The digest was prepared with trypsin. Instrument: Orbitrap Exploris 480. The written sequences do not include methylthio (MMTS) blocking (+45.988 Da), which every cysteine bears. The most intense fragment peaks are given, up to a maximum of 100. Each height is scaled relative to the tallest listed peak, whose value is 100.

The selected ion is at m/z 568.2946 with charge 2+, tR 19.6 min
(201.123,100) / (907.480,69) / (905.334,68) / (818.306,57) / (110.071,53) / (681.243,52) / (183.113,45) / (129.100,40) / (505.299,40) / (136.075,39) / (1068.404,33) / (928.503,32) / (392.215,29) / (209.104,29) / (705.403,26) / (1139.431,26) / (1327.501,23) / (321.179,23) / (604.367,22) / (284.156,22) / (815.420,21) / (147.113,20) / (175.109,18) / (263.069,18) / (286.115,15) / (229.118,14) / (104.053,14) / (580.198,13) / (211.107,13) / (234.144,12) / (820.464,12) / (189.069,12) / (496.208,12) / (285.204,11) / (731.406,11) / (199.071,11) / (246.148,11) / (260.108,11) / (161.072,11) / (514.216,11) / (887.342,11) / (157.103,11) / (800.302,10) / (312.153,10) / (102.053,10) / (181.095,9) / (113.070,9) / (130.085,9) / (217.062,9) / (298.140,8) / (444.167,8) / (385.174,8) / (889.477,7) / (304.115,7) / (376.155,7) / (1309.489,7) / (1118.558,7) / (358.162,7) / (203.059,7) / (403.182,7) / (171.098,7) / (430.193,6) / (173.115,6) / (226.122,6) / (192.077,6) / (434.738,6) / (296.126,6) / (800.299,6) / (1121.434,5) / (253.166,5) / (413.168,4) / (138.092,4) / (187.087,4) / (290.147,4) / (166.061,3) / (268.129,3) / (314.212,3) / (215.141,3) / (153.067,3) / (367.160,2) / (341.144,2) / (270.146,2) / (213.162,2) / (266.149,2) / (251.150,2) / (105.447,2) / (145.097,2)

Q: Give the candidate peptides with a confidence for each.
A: EVSDTVLASSK 0.99

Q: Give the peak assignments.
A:
102.053 a1+
130.085 y1-NH3+
147.113 y1+
201.123 a2+
211.107 b2-H2O+
229.118 b2+
234.144 y2+
298.140 b3-H2O+
304.115 int SDT
321.179 y3+
392.215 y4+
403.182 int VSDT
413.168 b4-H2O+
505.299 y5+
514.216 b5-H2O+
604.367 y6+
705.403 y7+
815.420 b8+
889.477 y9-H2O+
907.480 y9+

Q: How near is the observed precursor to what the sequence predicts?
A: Calc. m/z 568.2957, error -1.9 ppm.

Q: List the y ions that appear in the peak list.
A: y1, y2, y3, y4, y5, y6, y7 and y9.